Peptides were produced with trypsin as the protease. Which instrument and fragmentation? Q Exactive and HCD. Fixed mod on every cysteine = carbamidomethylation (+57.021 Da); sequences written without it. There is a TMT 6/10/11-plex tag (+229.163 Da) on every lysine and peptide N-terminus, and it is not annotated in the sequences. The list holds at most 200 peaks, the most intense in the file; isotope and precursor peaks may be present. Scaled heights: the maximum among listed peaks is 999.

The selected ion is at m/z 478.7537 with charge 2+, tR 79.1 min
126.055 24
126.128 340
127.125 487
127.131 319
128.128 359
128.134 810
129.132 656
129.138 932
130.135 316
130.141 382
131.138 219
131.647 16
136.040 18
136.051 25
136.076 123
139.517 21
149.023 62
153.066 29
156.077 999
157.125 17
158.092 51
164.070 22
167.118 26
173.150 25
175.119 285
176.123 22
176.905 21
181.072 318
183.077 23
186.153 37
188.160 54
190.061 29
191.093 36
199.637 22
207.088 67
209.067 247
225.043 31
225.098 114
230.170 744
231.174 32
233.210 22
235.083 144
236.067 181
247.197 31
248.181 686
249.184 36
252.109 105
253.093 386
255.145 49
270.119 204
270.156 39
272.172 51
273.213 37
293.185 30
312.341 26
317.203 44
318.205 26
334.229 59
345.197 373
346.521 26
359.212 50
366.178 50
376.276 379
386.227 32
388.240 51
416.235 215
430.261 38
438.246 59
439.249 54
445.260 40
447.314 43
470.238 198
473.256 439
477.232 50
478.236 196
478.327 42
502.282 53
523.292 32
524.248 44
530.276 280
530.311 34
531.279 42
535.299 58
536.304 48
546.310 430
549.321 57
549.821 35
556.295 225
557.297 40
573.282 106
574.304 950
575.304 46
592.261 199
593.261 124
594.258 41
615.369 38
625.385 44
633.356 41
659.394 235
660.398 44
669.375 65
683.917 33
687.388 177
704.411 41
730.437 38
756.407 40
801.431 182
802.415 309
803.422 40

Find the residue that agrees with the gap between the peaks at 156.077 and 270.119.
The separation is 114.042, consistent with asparagine (N) at residue mass 114.043.

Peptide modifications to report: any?
No, none to report.

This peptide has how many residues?
It has 7 residues.

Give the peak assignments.
156.077: y1, 574.304: b4, 129.138: reporter, 128.134: reporter, 230.170: intact tag, 129.132: reporter, 127.125: reporter, 473.256: b3, 546.310: a4, 253.093: y2-NH3, 130.141: reporter, 345.197: b1, 128.128: reporter, 126.128: reporter, 127.131: reporter, 130.135: reporter, 659.394: a5, 556.295: b4-H2O, 131.138: reporter, 416.235: b2, 270.119: y2, 470.238: p-NH3^2, 801.431: b6, 687.388: b5, 252.109: y2-H2O, 669.375: b5-H2O, 388.240: a2, 366.178: y3-NH3, 575.304: b4 13C, 317.203: a1, 660.398: a5 13C, 524.248: y5-NH3, 557.297: b4-H2O 13C, 445.260: a3, 231.174: intact tag 13C

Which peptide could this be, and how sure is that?
  DAGTLNH (prob. 98%)

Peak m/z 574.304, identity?
Ion b4 is the peak at m/z 574.304: the first 4 residues (DAGT), charge 1+.